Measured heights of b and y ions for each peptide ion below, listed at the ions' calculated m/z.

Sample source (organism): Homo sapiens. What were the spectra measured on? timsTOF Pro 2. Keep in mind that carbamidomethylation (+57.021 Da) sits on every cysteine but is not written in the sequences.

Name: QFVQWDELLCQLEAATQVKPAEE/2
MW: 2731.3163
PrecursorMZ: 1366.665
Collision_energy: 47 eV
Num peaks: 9
445.193 551 y(4)
573.288 738 y(5)
672.356 495 y(6)
800.415 999 y(7)
901.463 280 y(8)
933.410 672 b(7)
972.500 523 y(9)
1043.537 616 y(10)
1285.663 420 y(12)

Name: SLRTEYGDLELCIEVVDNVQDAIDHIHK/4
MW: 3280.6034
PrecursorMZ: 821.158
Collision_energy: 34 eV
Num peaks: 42
284.172 78 y(2)
357.224 416 b(3)
458.272 218 b(4)
461.717 473 b(8)^2
518.259 248 b(9)^2
534.315 320 y(4)
538.778 413 y(9)^2
582.780 646 b(10)^2
587.315 221 b(5)
588.312 266 y(10)^2
639.322 574 b(11)^2
649.342 398 y(5)
702.847 697 y(12)^2
719.338 398 b(12)^2
750.378 568 b(6)
752.381 314 y(13)^2
775.880 329 b(13)^2
801.915 341 y(14)^2
807.400 96 b(7)
833.463 132 y(7)
840.401 287 b(14)^2
866.437 999 y(15)^2
889.935 407 b(15)^2
922.427 338 b(8)
922.979 772 y(16)^2
939.469 215 b(16)^2
948.490 170 y(8)
1002.994 804 y(17)^2
1035.510 278 b(9)
1054.004 278 b(18)^2
1059.536 661 y(18)^2
1076.548 141 y(9)
1124.057 371 y(19)^2
1164.553 434 b(10)
1167.568 150 b(20)^2
1180.599 296 y(20)^2
1277.637 284 b(11)
1374.655 27 b(24)^2
1404.687 33 y(12)
1437.668 120 b(12)
1503.755 72 y(13)
1602.823 236 y(14)

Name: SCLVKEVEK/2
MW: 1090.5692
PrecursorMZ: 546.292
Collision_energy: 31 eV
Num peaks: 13
248.070 693 b(2)
276.155 599 y(2)
361.154 792 b(3)
375.224 132 y(3)
460.222 443 b(4)
504.266 556 y(4)
632.361 886 y(5)
717.360 735 b(6)
731.430 999 y(6)
816.428 579 b(7)
844.514 698 y(7)
945.471 311 b(8)
1004.544 500 y(8)